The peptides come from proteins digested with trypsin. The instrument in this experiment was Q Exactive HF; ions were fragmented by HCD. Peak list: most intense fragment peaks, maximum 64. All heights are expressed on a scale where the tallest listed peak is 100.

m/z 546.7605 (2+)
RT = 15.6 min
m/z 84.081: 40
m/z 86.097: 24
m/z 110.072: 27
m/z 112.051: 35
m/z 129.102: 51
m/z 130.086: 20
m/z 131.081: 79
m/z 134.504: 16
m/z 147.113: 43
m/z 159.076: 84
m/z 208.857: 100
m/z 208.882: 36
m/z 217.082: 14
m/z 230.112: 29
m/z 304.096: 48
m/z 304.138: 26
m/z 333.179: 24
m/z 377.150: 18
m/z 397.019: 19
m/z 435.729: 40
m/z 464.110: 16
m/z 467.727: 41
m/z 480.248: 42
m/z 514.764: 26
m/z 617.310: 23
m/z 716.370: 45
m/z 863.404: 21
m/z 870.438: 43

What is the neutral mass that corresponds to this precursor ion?
1091.506 Da, which is the difference m/z − 1.00728 multiplied by 2.

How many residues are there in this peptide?
The peptide has 10 residues.

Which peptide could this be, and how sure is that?
SAAM(+15.99)VHFADK - 99%

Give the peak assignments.
147.113 -> y1, 333.179 -> y3, 480.248 -> y4, 617.310 -> y5, 716.370 -> y6, 863.404 -> y7, 467.727 -> y8 2+, 159.076 -> b2, 230.112 -> b3, 377.150 -> b4, 129.102 -> y1-H2O, 130.086 -> y1-NH3, 435.729 -> y8-CH4SO 2+, 131.081 -> a2, 514.764 -> parent-CH4SO 2+, 84.081 -> Imm-K-NH3, 110.072 -> Imm-H

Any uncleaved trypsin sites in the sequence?
Zero.

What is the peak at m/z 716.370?
The ion observed at m/z 716.370 is y6. It represents the last 6 residues (VHFADK), charge 1+.

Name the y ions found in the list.
y1, y3, y4, y5, y6, y7 and y8.